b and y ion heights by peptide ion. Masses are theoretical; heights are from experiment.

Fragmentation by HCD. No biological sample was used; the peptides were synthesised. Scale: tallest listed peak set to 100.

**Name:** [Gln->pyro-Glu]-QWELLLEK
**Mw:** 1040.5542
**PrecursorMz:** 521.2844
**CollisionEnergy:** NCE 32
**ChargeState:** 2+
#mz	Relative	assignment
147.11	100.0	y1
653.33	51.0	b5
276.16	48.0	y2
389.24	34.0	y3
766.41	28.0	b6
895.46	15.0	b7
465.77	3.0	y7 2+
298.12	1.0	b2
END

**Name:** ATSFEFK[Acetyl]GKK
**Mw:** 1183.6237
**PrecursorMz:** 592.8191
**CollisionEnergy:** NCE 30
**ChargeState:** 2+
#mz	Relative	assignment
506.78	100.0	y8 2+
1012.55	98.0	y8
778.45	65.0	y6
557.30	54.0	y9 2+
925.51	50.0	y7
649.40	43.0	y5
173.09	34.0	b2
463.26	28.0	y7 2+
332.23	17.0	y3
502.33	15.0	y4
147.11	14.0	y1
1113.59	5.0	y9
389.73	4.0	y6 2+
260.12	2.0	b3
275.21	2.0	y2
407.19	2.0	b4
536.24	2.0	b5
853.41	2.0	b7
END

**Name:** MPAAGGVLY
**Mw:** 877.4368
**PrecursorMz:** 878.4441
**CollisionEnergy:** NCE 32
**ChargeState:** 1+
#mz	Relative	assignment
584.29	100.0	b7
300.14	88.0	b3
485.22	84.0	b6
371.17	42.0	b4
295.17	28.0	y2
229.10	24.0	b2
428.20	19.0	b5
697.37	17.0	b8
747.40	16.0	y8
182.08	4.0	y1
579.31	3.0	y6
END

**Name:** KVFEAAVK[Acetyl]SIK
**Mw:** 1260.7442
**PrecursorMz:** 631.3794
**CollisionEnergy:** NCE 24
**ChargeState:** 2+
#mz	Relative	assignment
1034.59	100.0	y9
1133.66	42.0	y10
758.48	24.0	y7
228.17	21.0	b2
887.52	21.0	y8
687.44	16.0	y6
517.33	10.0	y4
616.40	9.0	y5
347.23	8.0	y3
504.28	8.0	b4
1115.65	8.0	b10
147.11	7.0	y1
375.24	6.0	b3
575.32	6.0	b5
745.42	6.0	b7
915.53	6.0	b8
260.20	4.0	y2
517.80	4.0	y9 2+
646.36	4.0	b6
1002.56	4.0	b9
501.78	3.0	b9 2+
458.27	2.0	b8 2+
567.33	2.0	y10 2+
END

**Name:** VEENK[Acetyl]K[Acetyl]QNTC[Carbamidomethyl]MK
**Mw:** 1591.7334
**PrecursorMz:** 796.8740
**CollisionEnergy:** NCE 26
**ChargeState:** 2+
#mz	Relative	assignment
951.44	100.0	y7
781.33	75.0	y6
653.27	50.0	y5
229.12	47.0	b2
1121.54	43.0	y8
539.23	34.0	y4
642.31	31.0	b5
618.30	30.0	y9 2+
438.18	26.0	y3
1235.59	26.0	y9
1364.63	26.0	y10
147.11	23.0	y1
358.16	20.0	b3
682.82	18.0	y10 2+
561.28	11.0	y8 2+
812.41	11.0	b6
472.20	10.0	b4
747.34	7.0	y11 2+
278.15	5.0	y2
END

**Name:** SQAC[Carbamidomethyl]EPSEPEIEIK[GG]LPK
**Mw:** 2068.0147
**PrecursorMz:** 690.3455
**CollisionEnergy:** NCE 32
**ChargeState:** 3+
#mz	Relative	assignment
216.10	100.0	b2
1180.69	92.0	y9
841.51	81.0	y6
244.17	73.0	y2
590.85	70.0	y9 2+
954.60	56.0	y7
712.47	53.0	y5
599.39	50.0	y4
287.14	41.0	b3
747.41	38.0	y12 2+
576.21	34.0	b5
357.25	33.0	y3
889.34	30.0	b8
1083.64	24.0	y8
1493.82	15.0	y12
447.17	13.0	b4
1115.43	11.0	b10
147.11	10.0	y1
760.29	8.0	b7
673.26	5.0	b6
1396.77	5.0	y11
1309.74	4.0	y10
356.74	3.0	y5 2+
END

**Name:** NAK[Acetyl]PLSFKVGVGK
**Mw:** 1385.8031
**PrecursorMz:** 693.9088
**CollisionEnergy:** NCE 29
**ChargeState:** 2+
#mz	Relative	assignment
1031.62	100.0	y10
356.19	60.0	b3
601.37	26.0	y11 2+
516.32	10.0	y10 2+
147.11	5.0	y1
186.09	4.0	b2
204.13	3.0	y2
360.22	3.0	y4
459.29	3.0	y5
636.89	2.0	y12 2+
734.46	2.0	y7
821.49	2.0	y8
1183.68	2.0	b11
1201.73	2.0	y11
END

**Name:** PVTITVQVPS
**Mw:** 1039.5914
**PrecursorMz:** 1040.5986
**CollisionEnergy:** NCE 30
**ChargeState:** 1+
#mz	Relative	assignment
298.18	100.0	b3
739.43	69.0	b7
512.31	67.0	b5
411.26	50.0	b4
611.38	34.0	b6
838.50	29.0	b8
197.13	26.0	b2
203.10	17.0	y2
302.17	3.0	y3
430.23	2.0	y4
529.30	2.0	y5
END

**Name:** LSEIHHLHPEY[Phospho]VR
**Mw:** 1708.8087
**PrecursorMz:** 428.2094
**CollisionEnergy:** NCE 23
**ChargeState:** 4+
#mz	Relative	assignment
532.92	100.0	y12 3+
372.16	26.0	y5 2+
503.90	8.0	y11 3+
565.76	8.0	y8 2+
634.29	8.0	y9 2+
460.89	7.0	y10 3+
743.31	7.0	y5
423.20	5.0	y9 3+
690.83	5.0	y10 2+
440.69	2.0	y6 2+
717.37	2.0	b6
201.12	1.0	b2
377.51	1.0	y8 3+
484.26	1.0	b8 2+
497.23	1.0	y7 2+
517.22	1.0	y3
646.26	1.0	y4
END

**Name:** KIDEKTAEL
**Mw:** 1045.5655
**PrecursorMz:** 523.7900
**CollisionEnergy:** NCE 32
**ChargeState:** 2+
#mz	Relative	assignment
805.39	100.0	y7
918.48	46.4	y8
458.24	35.7	b8 2+
132.10	26.8	y1
690.37	25.0	y6
486.26	21.4	b4
357.21	17.9	b3
614.35	16.1	b5
786.44	16.1	b7
242.19	14.3	b2
915.48	14.3	b8
561.32	12.5	y5
261.14	8.9	y2
715.40	7.1	b6
332.18	3.6	y3
393.72	3.6	b7 2+
433.23	3.6	y4
END

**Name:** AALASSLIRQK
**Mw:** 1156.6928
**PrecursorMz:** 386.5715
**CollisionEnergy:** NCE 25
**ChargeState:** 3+
#mz	Relative	assignment
451.77	100.0	y8 2+
508.32	97.0	y9 2+
416.26	56.0	y7 2+
143.08	29.0	b2
543.84	27.0	y10 2+
831.50	24.0	y7
544.36	17.0	y4
744.47	14.0	y6
372.74	12.0	y6 2+
902.54	11.0	y8
431.27	9.0	y3
657.44	8.0	y5
256.17	7.0	b3
147.11	4.0	y1
329.22	4.0	y5 2+
275.17	2.0	y2
727.43	1.0	b8
END

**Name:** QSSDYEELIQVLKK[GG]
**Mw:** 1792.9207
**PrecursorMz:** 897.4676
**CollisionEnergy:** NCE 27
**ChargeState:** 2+
#mz	Relative	assignment
389.25	100.0	y2
729.46	96.0	y5
842.55	90.0	y6
502.33	83.0	y3
1084.67	70.0	y8
261.16	68.0	y1
955.63	59.0	y7
601.40	55.0	y4
1213.72	53.0	y9
1578.84	26.0	y12
1376.78	25.0	y10
216.10	22.0	b2
952.39	20.0	b8
1065.47	16.0	b9
839.31	14.0	b7
418.16	12.0	b4
1491.81	12.0	y11
1292.60	10.0	b11
581.22	9.0	b5
789.92	9.0	y12 2+
710.26	8.0	b6
1193.53	8.0	b10
1405.68	7.0	b12
688.89	6.0	y10 2+
833.44	5.0	y13 2+
303.13	4.0	b3
1665.87	3.0	y13
END